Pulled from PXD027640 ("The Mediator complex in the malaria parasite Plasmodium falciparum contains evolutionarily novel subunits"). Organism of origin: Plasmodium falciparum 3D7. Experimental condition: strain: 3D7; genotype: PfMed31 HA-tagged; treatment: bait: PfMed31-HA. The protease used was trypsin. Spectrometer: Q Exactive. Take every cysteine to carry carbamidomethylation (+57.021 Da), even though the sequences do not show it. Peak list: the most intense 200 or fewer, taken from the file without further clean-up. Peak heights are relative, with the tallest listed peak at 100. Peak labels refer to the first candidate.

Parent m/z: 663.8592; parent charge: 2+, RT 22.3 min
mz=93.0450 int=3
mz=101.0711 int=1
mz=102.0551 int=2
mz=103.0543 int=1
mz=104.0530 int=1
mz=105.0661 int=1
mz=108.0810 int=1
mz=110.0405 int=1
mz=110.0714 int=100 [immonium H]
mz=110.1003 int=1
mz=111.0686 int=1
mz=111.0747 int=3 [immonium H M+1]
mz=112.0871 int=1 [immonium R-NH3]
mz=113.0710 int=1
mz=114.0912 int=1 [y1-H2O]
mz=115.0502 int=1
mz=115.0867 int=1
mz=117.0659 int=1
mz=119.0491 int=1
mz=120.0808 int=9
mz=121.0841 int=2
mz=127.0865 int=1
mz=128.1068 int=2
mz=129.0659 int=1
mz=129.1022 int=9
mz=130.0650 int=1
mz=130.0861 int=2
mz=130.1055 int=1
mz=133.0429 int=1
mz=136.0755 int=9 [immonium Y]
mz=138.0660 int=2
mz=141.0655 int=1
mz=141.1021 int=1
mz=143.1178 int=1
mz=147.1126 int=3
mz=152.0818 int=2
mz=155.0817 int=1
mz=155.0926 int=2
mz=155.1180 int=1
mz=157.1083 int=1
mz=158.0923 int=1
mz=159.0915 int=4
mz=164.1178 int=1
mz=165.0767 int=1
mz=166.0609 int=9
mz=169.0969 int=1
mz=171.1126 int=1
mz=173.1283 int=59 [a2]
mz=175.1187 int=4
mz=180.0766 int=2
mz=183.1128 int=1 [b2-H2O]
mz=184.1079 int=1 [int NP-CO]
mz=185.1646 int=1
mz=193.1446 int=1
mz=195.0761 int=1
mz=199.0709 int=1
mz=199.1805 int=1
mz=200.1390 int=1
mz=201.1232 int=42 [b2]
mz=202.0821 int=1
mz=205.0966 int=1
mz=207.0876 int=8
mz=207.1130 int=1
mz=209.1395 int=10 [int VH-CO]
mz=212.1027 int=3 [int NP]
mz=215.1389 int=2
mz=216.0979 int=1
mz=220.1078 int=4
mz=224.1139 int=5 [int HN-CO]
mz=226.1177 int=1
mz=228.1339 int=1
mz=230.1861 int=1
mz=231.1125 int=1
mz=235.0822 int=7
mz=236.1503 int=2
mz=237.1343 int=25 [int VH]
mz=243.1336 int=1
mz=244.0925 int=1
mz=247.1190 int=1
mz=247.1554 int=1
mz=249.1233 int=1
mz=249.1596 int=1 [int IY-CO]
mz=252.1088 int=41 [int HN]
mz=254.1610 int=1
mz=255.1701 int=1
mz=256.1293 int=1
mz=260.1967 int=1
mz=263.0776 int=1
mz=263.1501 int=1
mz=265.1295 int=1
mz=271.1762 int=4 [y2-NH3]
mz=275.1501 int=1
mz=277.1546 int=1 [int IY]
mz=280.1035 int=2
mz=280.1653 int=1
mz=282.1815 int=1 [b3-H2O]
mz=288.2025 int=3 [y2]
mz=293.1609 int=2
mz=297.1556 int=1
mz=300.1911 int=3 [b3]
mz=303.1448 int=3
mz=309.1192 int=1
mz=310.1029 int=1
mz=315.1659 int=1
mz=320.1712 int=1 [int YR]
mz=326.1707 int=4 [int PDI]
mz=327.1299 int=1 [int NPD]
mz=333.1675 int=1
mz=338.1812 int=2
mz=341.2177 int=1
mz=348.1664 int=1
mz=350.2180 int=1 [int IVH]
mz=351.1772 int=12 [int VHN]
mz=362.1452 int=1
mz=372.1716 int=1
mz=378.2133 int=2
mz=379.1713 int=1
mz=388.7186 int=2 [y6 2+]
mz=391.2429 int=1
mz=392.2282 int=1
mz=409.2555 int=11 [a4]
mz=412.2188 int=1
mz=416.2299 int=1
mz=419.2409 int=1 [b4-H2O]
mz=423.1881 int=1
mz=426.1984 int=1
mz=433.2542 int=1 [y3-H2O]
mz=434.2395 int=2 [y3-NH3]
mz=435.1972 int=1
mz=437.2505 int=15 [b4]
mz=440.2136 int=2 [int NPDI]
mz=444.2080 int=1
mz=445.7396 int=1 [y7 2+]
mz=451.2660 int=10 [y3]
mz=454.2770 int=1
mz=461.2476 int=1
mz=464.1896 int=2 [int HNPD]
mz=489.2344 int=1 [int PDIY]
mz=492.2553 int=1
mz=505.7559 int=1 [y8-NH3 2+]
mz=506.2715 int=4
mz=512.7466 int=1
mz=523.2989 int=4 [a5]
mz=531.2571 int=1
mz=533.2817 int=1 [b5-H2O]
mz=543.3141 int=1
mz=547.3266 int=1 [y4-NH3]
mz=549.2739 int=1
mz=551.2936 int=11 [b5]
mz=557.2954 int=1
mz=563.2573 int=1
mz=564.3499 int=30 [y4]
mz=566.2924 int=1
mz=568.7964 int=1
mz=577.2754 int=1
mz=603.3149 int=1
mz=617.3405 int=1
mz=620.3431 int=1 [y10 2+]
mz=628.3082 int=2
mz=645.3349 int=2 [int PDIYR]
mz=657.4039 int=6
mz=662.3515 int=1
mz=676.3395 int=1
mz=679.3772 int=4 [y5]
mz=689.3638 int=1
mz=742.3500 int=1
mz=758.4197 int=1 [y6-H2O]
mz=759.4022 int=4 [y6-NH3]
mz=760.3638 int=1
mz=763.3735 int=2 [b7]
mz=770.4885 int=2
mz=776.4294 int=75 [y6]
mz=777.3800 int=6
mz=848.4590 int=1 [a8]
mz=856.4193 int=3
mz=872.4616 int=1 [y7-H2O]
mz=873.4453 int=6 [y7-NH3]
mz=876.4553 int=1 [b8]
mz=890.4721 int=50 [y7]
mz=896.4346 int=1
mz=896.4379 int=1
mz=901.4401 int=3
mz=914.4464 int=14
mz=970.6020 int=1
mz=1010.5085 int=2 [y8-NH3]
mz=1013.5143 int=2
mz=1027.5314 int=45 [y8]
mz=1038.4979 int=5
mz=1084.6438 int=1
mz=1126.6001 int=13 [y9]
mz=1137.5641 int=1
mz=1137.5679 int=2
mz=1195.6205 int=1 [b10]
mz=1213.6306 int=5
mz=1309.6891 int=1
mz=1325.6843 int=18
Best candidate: SIVHNPDIYRI (secure)
Elemental formula: C60H95N17O17
Calculated monoisotopic mass: 1325.7092 Da
Explained intensity: 73%
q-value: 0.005
Protein match: Large ribosomal subunit protein uL4 (PF3D7_0507100, Q8I431)
Taxon: Plasmodium falciparum
Cleavage: one end was not made by the enzyme
Residues whose order the peaks leave open: none